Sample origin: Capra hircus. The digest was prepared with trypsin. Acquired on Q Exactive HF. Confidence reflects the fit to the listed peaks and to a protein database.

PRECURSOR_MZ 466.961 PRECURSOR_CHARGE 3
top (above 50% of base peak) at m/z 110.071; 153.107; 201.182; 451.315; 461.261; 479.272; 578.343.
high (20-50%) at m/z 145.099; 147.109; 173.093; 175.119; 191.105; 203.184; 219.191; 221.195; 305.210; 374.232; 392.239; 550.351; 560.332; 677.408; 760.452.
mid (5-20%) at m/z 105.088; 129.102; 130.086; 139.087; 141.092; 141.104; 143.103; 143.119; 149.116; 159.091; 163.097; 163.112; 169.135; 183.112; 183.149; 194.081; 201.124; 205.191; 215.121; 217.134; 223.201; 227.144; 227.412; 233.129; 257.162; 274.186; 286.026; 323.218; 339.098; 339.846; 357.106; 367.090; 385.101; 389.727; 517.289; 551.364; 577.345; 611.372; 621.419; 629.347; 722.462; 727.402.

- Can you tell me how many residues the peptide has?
  It has 8 residues.

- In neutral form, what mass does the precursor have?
  The m/z less the proton mass (1.00728), all multiplied by 3, is 1397.861 Da.

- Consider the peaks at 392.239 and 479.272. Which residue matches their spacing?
  It works out to 87.033, which fits serine (S) (residue mass 87.032).

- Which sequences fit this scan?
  {"(itraq8)-SSVVTAVK(itraq8)": 0.99}

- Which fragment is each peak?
  cleaved tag	305.210
b1	392.239
y1	451.315
b2-H2O	461.261
b2	479.272
a3	550.351
b3-H2O	560.332
b3	578.343
y3	621.419
b4	677.408
y4	722.462
b5-H2O	760.452

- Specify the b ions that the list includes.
  b1, b2, b3 and b4.

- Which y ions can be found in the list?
  y1, y3 and y4.